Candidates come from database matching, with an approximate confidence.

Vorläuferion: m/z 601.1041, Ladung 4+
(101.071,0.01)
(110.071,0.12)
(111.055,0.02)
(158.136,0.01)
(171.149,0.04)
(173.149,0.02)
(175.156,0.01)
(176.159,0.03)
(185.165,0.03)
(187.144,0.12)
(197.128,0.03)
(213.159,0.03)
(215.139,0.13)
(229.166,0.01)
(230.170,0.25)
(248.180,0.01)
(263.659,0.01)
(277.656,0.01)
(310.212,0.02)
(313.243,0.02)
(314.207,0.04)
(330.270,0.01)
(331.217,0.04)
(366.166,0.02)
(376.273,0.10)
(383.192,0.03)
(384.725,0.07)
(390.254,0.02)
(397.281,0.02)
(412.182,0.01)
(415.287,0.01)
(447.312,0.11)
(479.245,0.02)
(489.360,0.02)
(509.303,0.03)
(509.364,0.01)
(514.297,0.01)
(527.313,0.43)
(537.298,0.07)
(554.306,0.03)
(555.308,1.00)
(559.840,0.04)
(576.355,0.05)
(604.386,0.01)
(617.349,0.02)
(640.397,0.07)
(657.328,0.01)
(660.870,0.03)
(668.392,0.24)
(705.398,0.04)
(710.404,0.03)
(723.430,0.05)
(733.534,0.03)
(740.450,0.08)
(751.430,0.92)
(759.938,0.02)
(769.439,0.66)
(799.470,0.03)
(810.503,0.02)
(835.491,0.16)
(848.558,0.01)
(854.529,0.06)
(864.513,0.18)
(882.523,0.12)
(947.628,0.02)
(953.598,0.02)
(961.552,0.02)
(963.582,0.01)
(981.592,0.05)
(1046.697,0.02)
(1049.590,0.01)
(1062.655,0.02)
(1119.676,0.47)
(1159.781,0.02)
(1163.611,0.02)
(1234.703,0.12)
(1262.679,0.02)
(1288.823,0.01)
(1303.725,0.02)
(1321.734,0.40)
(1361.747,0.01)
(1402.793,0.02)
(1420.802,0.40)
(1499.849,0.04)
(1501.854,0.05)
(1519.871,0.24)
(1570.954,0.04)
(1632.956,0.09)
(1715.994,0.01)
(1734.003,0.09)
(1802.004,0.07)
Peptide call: [TMT6plex]-TSHITIVVSDGK[TMT6plex]EEAK[TMT6plex]
Posterior probability: 0.99
Competing matches: none found
Monoisotopic mass: 2400.3833 Da; Intensity explained: 84%; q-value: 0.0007; Precursor neutral mass: 2400.387 Da; Residues whose order the peaks leave open: S2-H3
Peaks accounted for: 110.071 immonium H, 185.165 int(IV-CO), 187.144 int(IT-CO), 197.128 int(IT-H2O), 213.159 int(IV), 215.139 int(IT), 230.170 whole tag, 314.207 int(TIV), 331.217 b1, 376.273 y1, 390.254 a2, 415.287 int(GK[TMT6plex]), 447.312 y2, 527.313 a3, 537.298 b3-H2O, 555.308 b3, 576.355 y3, 617.349 int(SDGK[TMT6plex]), 640.397 a4, 668.392 b4, 705.398 y4, 751.430 b5-H2O, 769.439 b5, 854.529 a6, 864.513 b6-H2O, 882.523 b6, 953.598 a7, 963.582 b7-H2O, 981.592 b7, 1062.655 y5, 1119.676 y6, 1234.703 y7, 1303.725 y8-H2O, 1321.734 y8, 1402.793 y9-H2O, 1420.802 y9, 1501.854 y10-H2O, 1519.871 y10, 1632.956 y11, 1715.994 y12-H2O, 1734.003 y12

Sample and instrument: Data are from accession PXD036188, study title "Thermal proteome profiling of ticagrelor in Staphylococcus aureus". Sample: Staphylococcus aureus. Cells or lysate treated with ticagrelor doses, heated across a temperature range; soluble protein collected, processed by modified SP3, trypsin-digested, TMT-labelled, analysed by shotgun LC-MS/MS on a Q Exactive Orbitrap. Sample details: tmt mix: ticagrelor doses and temperatures (2D thermal proteome profiling). Protein cleavage by trypsin. Instrument: Q Exactive.